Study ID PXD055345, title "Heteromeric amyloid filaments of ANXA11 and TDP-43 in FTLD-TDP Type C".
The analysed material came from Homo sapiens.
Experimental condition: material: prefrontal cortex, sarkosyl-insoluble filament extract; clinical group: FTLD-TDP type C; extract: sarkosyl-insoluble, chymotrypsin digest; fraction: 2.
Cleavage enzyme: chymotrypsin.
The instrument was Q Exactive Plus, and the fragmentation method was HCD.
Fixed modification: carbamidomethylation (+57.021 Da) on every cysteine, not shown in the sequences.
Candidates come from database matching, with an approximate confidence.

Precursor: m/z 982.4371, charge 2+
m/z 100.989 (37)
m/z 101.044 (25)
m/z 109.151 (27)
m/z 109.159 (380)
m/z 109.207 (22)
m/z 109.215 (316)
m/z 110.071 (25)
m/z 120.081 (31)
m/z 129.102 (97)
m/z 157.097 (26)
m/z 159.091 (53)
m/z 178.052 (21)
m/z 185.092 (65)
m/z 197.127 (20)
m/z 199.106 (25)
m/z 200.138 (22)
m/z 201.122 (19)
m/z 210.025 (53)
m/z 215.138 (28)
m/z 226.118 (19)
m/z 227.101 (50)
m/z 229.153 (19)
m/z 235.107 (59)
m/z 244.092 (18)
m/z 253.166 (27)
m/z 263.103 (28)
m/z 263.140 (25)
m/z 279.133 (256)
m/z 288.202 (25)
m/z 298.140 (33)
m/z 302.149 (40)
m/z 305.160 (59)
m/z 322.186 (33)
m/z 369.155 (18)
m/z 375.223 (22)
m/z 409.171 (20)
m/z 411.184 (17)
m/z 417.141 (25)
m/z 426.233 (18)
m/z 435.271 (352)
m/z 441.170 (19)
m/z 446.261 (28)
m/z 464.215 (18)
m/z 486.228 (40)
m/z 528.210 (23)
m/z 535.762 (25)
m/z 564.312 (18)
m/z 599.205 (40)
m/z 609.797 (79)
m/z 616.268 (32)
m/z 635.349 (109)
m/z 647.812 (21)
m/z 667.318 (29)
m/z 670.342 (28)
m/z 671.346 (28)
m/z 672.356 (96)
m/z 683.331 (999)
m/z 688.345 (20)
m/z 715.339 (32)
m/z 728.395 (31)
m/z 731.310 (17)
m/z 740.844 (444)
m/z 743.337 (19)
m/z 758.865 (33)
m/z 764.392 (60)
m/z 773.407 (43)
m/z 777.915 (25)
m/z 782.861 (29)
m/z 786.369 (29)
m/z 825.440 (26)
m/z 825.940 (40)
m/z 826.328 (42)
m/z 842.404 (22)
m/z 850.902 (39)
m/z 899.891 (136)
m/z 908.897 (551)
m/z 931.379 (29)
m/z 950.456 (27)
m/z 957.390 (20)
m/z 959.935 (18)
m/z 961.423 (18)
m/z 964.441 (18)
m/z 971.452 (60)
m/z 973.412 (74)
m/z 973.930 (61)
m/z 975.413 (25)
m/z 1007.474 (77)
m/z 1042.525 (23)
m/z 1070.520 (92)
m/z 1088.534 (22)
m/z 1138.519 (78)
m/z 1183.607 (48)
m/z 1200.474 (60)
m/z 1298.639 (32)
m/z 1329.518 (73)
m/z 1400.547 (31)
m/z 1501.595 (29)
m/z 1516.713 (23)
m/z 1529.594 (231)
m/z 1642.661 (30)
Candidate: [Gln->pyro-Glu]-QAWDDARMGGEEAEIRF [0.99]
Modifications: cyclisation to pyroglutamate on the N-terminus
Molecular formula: C84H122N24O29S
Calculated mass: 1962.8530 Da
Cleavages seen: 13 of 16
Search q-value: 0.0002
Protein: ATP-dependent RNA helicase A (DHX9, Q08211)
Protein positions: 923-939
Measured neutral mass: 1962.860 Da
Residues the ladder does not order: Q1-W3, G10-E11
Fragment ions: {"y12++": 683.331, "y13++": 740.844, "y3": 435.271, "b14": 1529.594, "b16++": 899.891, "y5": 635.349, "y10": 1138.519, "y9": 1007.474, "b12": 1329.518, "b11": 1200.474, "y6": 764.392, "y2-NH3": 305.160, "imm. W": 159.091, "b5": 599.205, "y2": 322.186, "imm. F": 120.081, "b13": 1400.547, "b15": 1642.661, "a14": 1501.595, "y8": 950.456, "WDD internal": 417.141, "y11++": 647.812, "b8": 957.390, "y4": 564.312, "GGE internal": 244.092, "b3": 369.155}